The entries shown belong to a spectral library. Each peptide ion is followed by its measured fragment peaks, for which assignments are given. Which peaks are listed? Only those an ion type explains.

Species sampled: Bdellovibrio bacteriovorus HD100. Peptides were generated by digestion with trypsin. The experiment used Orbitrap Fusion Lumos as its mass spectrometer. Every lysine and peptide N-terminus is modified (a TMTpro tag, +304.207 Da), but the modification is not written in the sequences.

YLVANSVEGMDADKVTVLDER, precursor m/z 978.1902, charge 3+
<peaks>
304.1609|100% "y2"
305.2128|10% "intact tag"
419.1881|7% "y3"
440.2820|12% "a1"
468.2773|35% "b1"
532.2729|11% "y4"
581.3617|37% "b2"
631.3403|5% "y5"
632.3834|20% "y8++"
680.4299|34% "b3"
725.4140|23% "y10++"
732.3881|19% "y6"
751.4650|20% "b4"
848.4431|5% "y12++"
865.5118|14% "b5"
876.9551|12% "y13++"
952.5416|11% "b6"
972.5229|12% "prec-NH3+++"
1091.5481|6% "y17++"
1101.0964|7% "b15++"
1176.6040|9% "y19++"
1180.6506|10% "b8"
1233.1533|6% "y20++"
1263.7599|7% "y8"
1449.8268|9% "y10"
1483.7363|5% "b11"
1669.8109|6% "b13"
1752.9110|5% "y13"
</peaks>
How sure: very high, 99%

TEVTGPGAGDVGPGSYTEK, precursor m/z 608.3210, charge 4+
<peaks>
305.2146|31% "intact tag"
398.1668|9% "PGAGD internal"
451.3196|100% "y1"
535.3040|67% "b2"
580.3620|53% "y2"
634.3737|40% "b3"
681.4090|47% "y3"
717.4088|10% "b4-H2O"
735.4194|28% "b4"
774.4295|16% "b5-H2O"
792.4431|55% "b5"
844.4725|10% "y4"
1189.5988|9% "b10"
</peaks>
How sure: very high, 99%

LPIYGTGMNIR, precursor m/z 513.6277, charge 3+
<peaks>
136.0752|36% "immonium Y"
175.1182|5% "y1"
221.0916|2% "YG internal"
288.2027|2% "y2"
305.2136|9% "intact tag"
365.6859|9% "y7-H2O++"
385.2184|3% "y3-NH3"
390.3026|11% "a1"
402.2439|6% "y3"
418.2976|100% "b1"
515.3500|8% "b2"
533.2847|5% "y4"
590.3050|20% "y5"
600.4390|11% "a3"
628.4337|37% "b3"
691.3522|11% "y6"
748.3680|33% "y7"
893.4245|10% "y8-H2O"
911.4354|18% "y8"
</peaks>
How sure: very high, 99%